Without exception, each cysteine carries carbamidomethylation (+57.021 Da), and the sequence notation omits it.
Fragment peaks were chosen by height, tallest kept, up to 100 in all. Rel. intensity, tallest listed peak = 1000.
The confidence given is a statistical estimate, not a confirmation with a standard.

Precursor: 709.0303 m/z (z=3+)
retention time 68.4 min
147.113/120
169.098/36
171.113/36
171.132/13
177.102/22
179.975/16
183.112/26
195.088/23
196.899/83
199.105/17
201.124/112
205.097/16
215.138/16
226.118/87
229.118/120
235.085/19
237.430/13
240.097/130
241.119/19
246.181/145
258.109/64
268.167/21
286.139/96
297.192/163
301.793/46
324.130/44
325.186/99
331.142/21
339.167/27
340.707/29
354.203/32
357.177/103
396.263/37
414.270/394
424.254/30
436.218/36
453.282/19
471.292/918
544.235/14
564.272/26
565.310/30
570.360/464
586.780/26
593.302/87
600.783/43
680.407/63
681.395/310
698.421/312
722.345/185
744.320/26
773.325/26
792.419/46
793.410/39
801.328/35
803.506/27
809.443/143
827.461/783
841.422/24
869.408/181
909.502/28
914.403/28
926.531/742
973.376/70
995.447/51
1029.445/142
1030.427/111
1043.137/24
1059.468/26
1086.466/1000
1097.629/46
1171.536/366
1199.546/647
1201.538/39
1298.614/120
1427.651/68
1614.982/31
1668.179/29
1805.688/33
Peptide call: GDILGHEFCGIVEQVGPAVK - 99%
Molecular formula: C94H149N25O29S
Monoisotopic mass: 2124.0674 Da
Precursor mass error: +0.8 ppm
Explained intensity: 81%
Bonds covered: 14 of 19
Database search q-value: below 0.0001
From protein: Alcohol dehydrogenase-like N-terminal domain-containing protein (SMACR_05859, A0A8S8ZFX1)
Measured neutral mass: 2124.069 Da
Order not shown by the fragments: G1-I3, L4-H6, P17-A18
Annotation:
- y1, 147.113
- internal PA, 169.098
- internal LG, 171.113
- internal GH, 195.088
- internal DI-28, 201.124
- internal GPA, 226.118
- internal DI, 229.118
- internal EQ-18, 240.097
- y2, 246.181
- internal EQ, 258.109
- internal PAV, 268.167
- b3, 286.139
- internal GHE, 324.130
- internal VGPA, 325.186
- internal CGI, 331.142
- internal VEQ-18, 339.167
- internal VEQ, 357.177
- y4-18, 396.263
- y4, 414.270
- y5, 471.292
- a6, 565.310
- y6, 570.360
- b6, 593.302
- y7-17, 681.395
- y7, 698.421
- b7, 722.345
- y8-18, 809.443
- y8, 827.461
- a8, 841.422
- b8, 869.408
- y9-17, 909.502
- y9, 926.531
- b9, 1029.445
- b10, 1086.466
- b11, 1199.546
- b12, 1298.614
- b13, 1427.651

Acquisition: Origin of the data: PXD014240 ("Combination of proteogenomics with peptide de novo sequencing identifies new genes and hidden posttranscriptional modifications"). Taxonomy: Sordaria macrospora. Recorded for this sample: strain: R19027 (wild type); genotype: wild type; genome: PRJNA391581; material: mycelium; time: 7 days; medium: BMM liquid medium; method: trypsin digestion, pH 8. The proteins had been digested by trypsin.